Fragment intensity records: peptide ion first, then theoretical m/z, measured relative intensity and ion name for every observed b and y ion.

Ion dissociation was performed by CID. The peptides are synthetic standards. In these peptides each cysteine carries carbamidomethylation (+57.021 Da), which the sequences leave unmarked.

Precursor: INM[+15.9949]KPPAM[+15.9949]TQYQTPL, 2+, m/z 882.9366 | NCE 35
(330.202, 12) (y3)
(375.170, 11) (b3)
(458.261, 3) (y4)
(503.265, 17) (b4)
(600.317, 3) (b5)
(621.324, 4) (y5)
(654.310, 5) (b11^2)
(695.855, 4) (y12^2)
(697.370, 2) (b6)
(718.339, 13) (b12^2)
(749.383, 3) (y6)
(768.863, 100) (b13^2)
(769.373, 31) (y13^2)
(817.389, 8) (b14^2)
(826.395, 9) (y14^2)
(915.443, 14) (b8)
(997.466, 4) (y8)
(1016.490, 9) (b9)
(1144.549, 16) (b10)
(1165.556, 4) (y10)
(1262.609, 63) (y11)
(1307.612, 14) (b11)
(1390.703, 9) (y12)
(1435.671, 23) (b12)
(1536.719, 52) (b13)
(1537.739, 45) (y13)

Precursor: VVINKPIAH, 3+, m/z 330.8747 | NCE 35
(199.144, 14) (b2)
(340.198, 3) (y3)
(396.740, 100) (y7^2)
(437.251, 2) (y4)
(446.274, 11) (y8^2)

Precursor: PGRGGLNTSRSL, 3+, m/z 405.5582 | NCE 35
(269.658, 32) (b6^2)
(282.161, 16) (y5^2)
(326.680, 79) (b7^2)
(339.182, 5) (y6^2)
(368.204, 74) (b4)
(375.235, 16) (y3)
(377.204, 16) (b8^2)
(425.226, 5) (b5)
(462.267, 100) (y4)
(498.770, 5) (b10^2)
(538.310, 63) (b6)
(542.286, 11) (b11^2)
(559.307, 47) (y11^2)
(563.315, 84) (y5)
(652.353, 21) (b7)
(677.358, 16) (y6)

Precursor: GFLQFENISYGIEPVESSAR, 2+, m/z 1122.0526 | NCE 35
(420.220, 3) (y4)
(549.263, 6) (y5)
(593.308, 3) (b5)
(648.331, 3) (y6)
(704.359, 1) (y13^2)
(722.351, 4) (b6)
(745.384, 84) (y7)
(836.394, 4) (b7)
(874.427, 64) (y8)
(899.436, 5) (y16^2)
(949.478, 37) (b8)
(963.466, 5) (y17^2)
(987.511, 12) (y9)
(1020.008, 2) (y18^2)
(1036.510, 28) (b9)
(1044.532, 76) (y10)
(1093.542, 5) (y19^2)
(1199.573, 25) (b10)
(1207.595, 59) (y11)
(1256.595, 5) (b11)
(1294.627, 100) (y12)
(1369.679, 27) (b12)
(1407.711, 20) (y13)
(1498.721, 39) (b13)
(1521.754, 23) (y14)
(1650.797, 14) (y15)
(1694.842, 9) (b15)
(1797.865, 15) (y16)
(1823.885, 8) (b16)
(1910.917, 5) (b17)
(1925.924, 1) (y17)
(1997.949, 1) (b18)

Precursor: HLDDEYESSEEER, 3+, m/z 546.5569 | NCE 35
(175.119, 15) (y1)
(183.592, 2) (b3^2)
(217.106, 5) (y3^2)
(241.106, 2) (b4^2)
(251.150, 5) (b2)
(281.627, 2) (y4^2)
(304.162, 23) (y2)
(305.627, 4) (b5^2)
(325.143, 15) (y5^2)
(366.177, 26) (b3)
(368.659, 61) (y6^2)
(387.159, 37) (b6^2)
(433.204, 88) (y3)
(451.680, 100) (b7^2)
(481.204, 16) (b4)
(495.196, 74) (b8^2)
(514.712, 37) (y8^2)
(538.712, 76) (b9^2)
(562.247, 55) (y4)
(579.233, 2) (y9^2)
(603.233, 17) (b10^2)
(610.247, 93) (b5)
(636.747, 3) (y10^2)
(649.279, 52) (y5)
(667.755, 12) (b11^2)
(694.260, 5) (y11^2)
(732.276, 23) (b12^2)
(736.311, 90) (y6)
(750.802, 12) (y12^2)
(773.310, 63) (b6)
(865.353, 20) (y7)
(902.353, 46) (b7)
(989.385, 9) (b8)
(1076.417, 2) (b9)

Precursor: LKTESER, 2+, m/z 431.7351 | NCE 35
(175.119, 3) (y1)
(242.186, 24) (b2)
(343.234, 3) (b3)
(375.193, 15) (y6^2)
(391.194, 7) (y3)
(472.277, 2) (b4)
(520.236, 12) (y4)
(621.284, 100) (y5)
(688.351, 2) (b6)
(749.379, 1) (y6)

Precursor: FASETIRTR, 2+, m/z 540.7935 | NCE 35
(175.119, 26) (y1)
(219.113, 44) (b2)
(273.180, 5) (y4^2)
(276.167, 33) (y2)
(306.145, 18) (b3)
(323.703, 81) (y5^2)
(388.225, 18) (y6^2)
(432.268, 100) (y3)
(435.187, 5) (b4)
(467.259, 56) (y8^2)
(545.352, 4) (y4)
(646.399, 28) (y5)
(649.319, 4) (b6)
(775.442, 9) (y6)
(805.420, 25) (b7)
(862.474, 35) (y7)
(906.468, 28) (b8)
(933.511, 5) (y8)

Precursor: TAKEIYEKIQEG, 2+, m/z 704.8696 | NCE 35
(301.187, 8) (b3)
(333.140, 9) (y3)
(352.185, 1) (y6^2)
(353.692, 4) (b6^2)
(418.213, 2) (b7^2)
(430.230, 35) (b4)
(446.225, 10) (y4)
(482.261, 5) (b8^2)
(490.258, 3) (y8^2)
(538.803, 8) (b9^2)
(543.314, 43) (b5)
(554.780, 2) (y9^2)
(574.320, 27) (y5)
(602.832, 35) (b10^2)
(618.827, 100) (y10^2)
(654.346, 11) (y11^2)
(667.354, 46) (b11^2)
(835.420, 29) (b7)
(866.425, 81) (y7)
(963.515, 20) (b8)
(979.509, 51) (y8)
(1076.599, 42) (b9)
(1108.552, 44) (y9)
(1204.657, 11) (b10)
(1236.647, 3) (y10)

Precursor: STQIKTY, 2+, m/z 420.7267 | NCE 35
(182.081, 15) (y1)
(189.087, 38) (b2)
(283.129, 19) (y2)
(317.146, 11) (b3)
(326.687, 49) (y5^2)
(377.211, 15) (y6^2)
(430.230, 15) (b4)
(524.308, 57) (y4)
(558.325, 19) (b5)
(652.366, 100) (y5)
(659.372, 23) (b6)